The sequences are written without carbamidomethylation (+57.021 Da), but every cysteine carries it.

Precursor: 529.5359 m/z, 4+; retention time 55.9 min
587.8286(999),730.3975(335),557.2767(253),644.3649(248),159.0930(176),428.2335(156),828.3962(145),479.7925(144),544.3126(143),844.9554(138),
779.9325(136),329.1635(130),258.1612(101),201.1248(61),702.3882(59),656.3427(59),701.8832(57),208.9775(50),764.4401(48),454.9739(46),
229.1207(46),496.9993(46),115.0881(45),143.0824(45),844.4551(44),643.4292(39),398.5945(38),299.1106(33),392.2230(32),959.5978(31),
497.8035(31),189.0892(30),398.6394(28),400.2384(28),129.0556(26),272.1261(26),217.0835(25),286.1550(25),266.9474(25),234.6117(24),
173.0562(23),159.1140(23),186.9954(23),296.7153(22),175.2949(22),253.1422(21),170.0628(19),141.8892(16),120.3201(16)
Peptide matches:
* AAWVEVGDISESDLLNLRK (99%)
Mods: none | Formula: C93H151N25O31 | Precursor mass error: +6.5 ppm | Taxon: Homo sapiens | Precursor neutral mass: 2114.114 Da | Residues whose order the peaks leave open: S12-L14, L15-K19
Peaks accounted for: [(643.43, "y5+"), (479.79, "y8++"), (544.31, "y9++"), (587.83, "y10++"), (392.22, "y10+++"), (644.36, "y11++"), (701.88, "y12++"), (730.40, "y13++"), (779.93, "y14++"), (844.46, "y15++"), (143.08, "b2+"), (329.16, "b3+"), (428.23, "b4+"), (557.28, "b5+"), (656.34, "b6+"), (828.40, "b8+"), (115.09, "a2+"), (400.24, "a4+"), (173.06, "int GD"), (189.09, "int SE-CO"), (201.12, "int IS"), (217.08, "int SE"), (229.12, "int VE"), (258.16, "int WV-CO"), (272.13, "int VGD"), (286.16, "int WV"), (159.09, "imm(W)"), (702.39, "y12++ 13C")]

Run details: The specimen is from Homo sapiens. Fragmented using HCD.